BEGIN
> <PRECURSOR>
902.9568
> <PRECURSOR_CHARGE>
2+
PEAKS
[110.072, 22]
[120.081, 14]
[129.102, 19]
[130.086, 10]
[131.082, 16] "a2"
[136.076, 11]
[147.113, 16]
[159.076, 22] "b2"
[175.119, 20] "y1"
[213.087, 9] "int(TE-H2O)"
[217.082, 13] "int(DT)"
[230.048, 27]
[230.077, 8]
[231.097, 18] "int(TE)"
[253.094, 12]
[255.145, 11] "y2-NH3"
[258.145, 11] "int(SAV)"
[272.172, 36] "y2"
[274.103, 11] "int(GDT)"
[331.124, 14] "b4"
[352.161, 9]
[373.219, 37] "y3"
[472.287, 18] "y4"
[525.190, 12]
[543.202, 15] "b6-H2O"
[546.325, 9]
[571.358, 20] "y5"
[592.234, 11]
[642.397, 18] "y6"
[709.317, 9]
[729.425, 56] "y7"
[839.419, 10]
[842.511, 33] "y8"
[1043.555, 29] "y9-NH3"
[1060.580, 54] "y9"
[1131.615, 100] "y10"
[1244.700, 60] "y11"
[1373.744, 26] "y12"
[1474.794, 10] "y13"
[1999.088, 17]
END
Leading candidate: SAGDTELAW[Dioxidation]LSAVVTPR
Confidence in the match: 90%
Modified residues: dioxidation on W9; Calculated mass: 1803.9003 Da; Bond coverage: 14 of 16; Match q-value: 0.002; Order not fixed by the main ion series: S1-A2, G3-D4

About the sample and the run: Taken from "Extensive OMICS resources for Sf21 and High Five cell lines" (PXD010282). Species in the dataset: Spodoptera frugiperda and Trichoplusia ni. Conditions of this sample: strain: Sf21; material: cells; extract: tryptic peptides, high pH reversed-phase prefractionated; method: MaxQuant Andromeda peak list, HCD FTMS. The peptides result from digestion with trypsin. Note that fragments of known charge are reported as if singly charged.